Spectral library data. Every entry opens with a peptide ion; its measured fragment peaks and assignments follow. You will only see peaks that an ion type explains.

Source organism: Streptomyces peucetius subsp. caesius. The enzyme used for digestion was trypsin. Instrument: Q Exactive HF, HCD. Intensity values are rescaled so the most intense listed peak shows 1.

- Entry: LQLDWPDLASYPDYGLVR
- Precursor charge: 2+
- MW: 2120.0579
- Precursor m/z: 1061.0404
Peak m/z  Relative  Annotation
1465.74  1.00  y13
242.15  0.64  b2
607.36  0.50  y5
819.44  0.33  y7
1069.53  0.28  y9
1140.57  0.24  y10
159.09  0.22  immonium W
1253.65  0.22  y11
415.20  0.14  internal-LDW
302.11  0.14  internal-DW
225.12  0.13  b2-NH3
357.18  0.13  internal-QLD
982.50  0.13  y8
470.26  0.12  b4
1651.82  0.12  y14
175.12  0.10  y1
1368.68  0.10  y12
213.09  0.09  internal-PD
326.17  0.08  internal-PDL
628.35  0.07  a5
355.24  0.06  b3
656.34  0.06  b5
1766.86  0.06  y15
444.29  0.05  y4
543.26  0.05  internal-QLDW
397.21  0.05  internal-PDLA
214.16  0.04  a2
229.12  0.04  internal-LD
1447.72  0.04  y13-H2O
Certainty: 0.99

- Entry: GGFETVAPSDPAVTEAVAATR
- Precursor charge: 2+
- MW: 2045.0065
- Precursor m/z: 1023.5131
Peak m/z  Relative  Annotation
1384.71  1.00  y14
1085.60  0.83  y11
1455.74  0.40  y15
277.12  0.14  internal-FE
644.31  0.11  b7-H2O
573.27  0.11  b6-H2O
474.20  0.09  b5-H2O
818.44  0.08  y8
588.35  0.07  y6
391.16  0.07  b4
1554.81  0.07  y16
213.09  0.07  internal-DP
300.12  0.07  internal-PSD
262.12  0.06  b3
1200.62  0.06  y12
1287.66  0.06  y13
418.24  0.05  y4
492.21  0.05  b5
175.12  0.05  y1
177.10  0.04  internal-GF-CO
591.28  0.04  b6
205.10  0.04  internal-GF
Certainty: 0.99